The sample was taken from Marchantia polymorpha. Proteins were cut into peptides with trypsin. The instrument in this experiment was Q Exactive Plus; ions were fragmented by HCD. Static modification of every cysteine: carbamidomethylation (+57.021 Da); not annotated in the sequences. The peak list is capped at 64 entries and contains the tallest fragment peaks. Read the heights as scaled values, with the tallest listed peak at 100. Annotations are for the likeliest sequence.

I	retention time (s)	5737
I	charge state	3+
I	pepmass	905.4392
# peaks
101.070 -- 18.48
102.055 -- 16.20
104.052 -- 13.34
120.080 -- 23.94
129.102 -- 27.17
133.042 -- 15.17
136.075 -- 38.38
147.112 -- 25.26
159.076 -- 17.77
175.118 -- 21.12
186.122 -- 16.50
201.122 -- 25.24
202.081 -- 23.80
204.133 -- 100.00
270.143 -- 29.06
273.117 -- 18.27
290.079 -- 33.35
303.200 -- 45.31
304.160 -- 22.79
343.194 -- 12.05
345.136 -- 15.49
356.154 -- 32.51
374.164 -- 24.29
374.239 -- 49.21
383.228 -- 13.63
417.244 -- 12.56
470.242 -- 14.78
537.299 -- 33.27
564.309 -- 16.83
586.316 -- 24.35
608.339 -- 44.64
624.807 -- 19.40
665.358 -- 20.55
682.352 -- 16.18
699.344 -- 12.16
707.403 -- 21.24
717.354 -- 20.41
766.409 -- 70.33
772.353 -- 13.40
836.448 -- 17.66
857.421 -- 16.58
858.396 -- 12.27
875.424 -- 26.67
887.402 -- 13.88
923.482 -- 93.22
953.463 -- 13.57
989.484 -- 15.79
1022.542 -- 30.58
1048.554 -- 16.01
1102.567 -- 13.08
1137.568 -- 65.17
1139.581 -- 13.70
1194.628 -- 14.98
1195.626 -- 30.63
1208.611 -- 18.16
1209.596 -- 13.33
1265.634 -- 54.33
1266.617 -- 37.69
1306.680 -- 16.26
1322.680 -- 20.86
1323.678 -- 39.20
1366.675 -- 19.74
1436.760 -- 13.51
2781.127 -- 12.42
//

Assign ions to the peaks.
| m/z | ion |
|---|---|
| 147.112 | y1 +K |
| 204.133 | y2 +G |
| 303.200 | y3 +V |
| 374.239 | y4 +A |
| 537.299 | y5 +Y |
| 608.339 | y6 +A |
| 707.403 | y7 +V |
| 836.448 | y8 +E |
| 923.482 | y9 +S |
| 1022.542 | y10 +V |
| 1137.568 | y11 +D |
| 1208.611 | y12 +A |
| 1265.634 | y13 +G |
| 1366.675 | y14 +T |
| 201.122 | b2 +IS |
| 586.316 | b6 |
| 717.354 | b7 +M |
| 875.424 | b9 +SA |
| 129.102 | y1-H2O |
| 186.122 | y2-H2O |
| 624.807 | y13-NH3++ |
| 270.143 | b3-H2O |
| 383.228 | b4-H2O |
| 699.344 | b7-H2O |
| 857.421 | b9-H2O |
| 858.396 | b9-NH3 |
| 159.076 | internal-SA |
| 290.079 | internal-CE |
| 345.136 | internal-TGAD |
| 102.055 | imm. E |
| 104.052 | imm. M |
| 133.042 | imm. C(cam) |
| 136.075 | imm. Y |

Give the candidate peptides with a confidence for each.
ISSINAMSALCEATGADVSEVAYAVGK [very strong]

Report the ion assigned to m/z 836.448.
That peak, m/z 836.448, is y8: the last 8 residues (EVAYAVGK), charge 1+.

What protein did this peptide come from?
UDP-glucose 6-dehydrogenase (AXG93_115s1920, A0A176W7A5), residues 326 to 352; number of other genes with the same peptide: 1.

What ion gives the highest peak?
m/z 204.133 is assigned as y2, that is, the last 2 residues (GK), charge 1+.